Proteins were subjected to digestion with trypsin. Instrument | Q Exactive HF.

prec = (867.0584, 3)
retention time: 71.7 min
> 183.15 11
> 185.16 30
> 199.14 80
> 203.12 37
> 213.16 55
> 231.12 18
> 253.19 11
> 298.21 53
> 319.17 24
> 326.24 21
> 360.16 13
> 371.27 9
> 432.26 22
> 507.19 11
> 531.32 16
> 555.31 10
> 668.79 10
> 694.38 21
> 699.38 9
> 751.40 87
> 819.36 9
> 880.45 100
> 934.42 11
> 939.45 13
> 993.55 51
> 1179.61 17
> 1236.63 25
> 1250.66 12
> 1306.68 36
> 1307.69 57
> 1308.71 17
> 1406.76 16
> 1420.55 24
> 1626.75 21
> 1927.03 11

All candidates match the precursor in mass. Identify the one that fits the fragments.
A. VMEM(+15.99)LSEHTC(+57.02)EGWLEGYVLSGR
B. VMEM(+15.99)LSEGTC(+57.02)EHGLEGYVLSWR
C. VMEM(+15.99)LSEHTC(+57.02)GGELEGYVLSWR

Answer: A
Matched b and y fragment ions: 14 for A, 6 for B and 5 for C.

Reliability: secure, 99%
Assigned peaks:
- y3, 319.17
- y4, 432.26
- y5, 531.32
- y6, 694.38
- y7, 751.40
- y8, 880.45
- y9, 993.55
- y10, 1179.61
- y11, 1236.63
- y14, 1626.75
- b2, 231.12
- b3, 360.16
- b4, 507.19
- b12, 1420.55
- a2, 203.12
- VL-CO internal, 185.16
- VL internal, 213.16